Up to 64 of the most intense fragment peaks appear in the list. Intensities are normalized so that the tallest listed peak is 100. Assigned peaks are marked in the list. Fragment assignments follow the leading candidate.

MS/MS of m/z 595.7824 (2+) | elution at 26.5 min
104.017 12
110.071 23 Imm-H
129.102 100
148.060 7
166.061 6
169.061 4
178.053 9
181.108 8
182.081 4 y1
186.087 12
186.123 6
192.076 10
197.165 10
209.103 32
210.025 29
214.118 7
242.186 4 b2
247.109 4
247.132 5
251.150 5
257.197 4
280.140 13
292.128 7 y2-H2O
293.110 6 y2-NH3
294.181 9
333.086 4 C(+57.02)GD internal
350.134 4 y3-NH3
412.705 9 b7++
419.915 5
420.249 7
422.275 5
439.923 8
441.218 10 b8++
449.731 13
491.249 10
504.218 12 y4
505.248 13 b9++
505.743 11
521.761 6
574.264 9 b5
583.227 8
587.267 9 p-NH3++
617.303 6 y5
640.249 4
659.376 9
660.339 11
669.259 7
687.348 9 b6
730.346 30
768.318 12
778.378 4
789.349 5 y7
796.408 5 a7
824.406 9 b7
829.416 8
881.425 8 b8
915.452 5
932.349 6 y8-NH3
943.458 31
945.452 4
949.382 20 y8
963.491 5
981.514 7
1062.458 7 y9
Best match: KIC(+57.02)GDIHGQY [high, 99%]
Chemical formula: C51H79N15O16S; Calculated monoisotopic mass: 1189.5550 Da; Bonds covered: 8 of 9; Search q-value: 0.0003; Measured neutral mass: 1189.550 Da; Residues the ladder does not order: G4-D5

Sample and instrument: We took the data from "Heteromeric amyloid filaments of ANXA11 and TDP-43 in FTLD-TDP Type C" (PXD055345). The analysed material came from Homo sapiens. Recorded for this sample: material: prefrontal cortex, sarkosyl-insoluble filament extract; clinical group: FTLD-TDP type C; extract: sarkosyl-insoluble, chymotrypsin digest; fraction: 1. Digest: chymotrypsin. Acquired on Q Exactive Plus with HCD.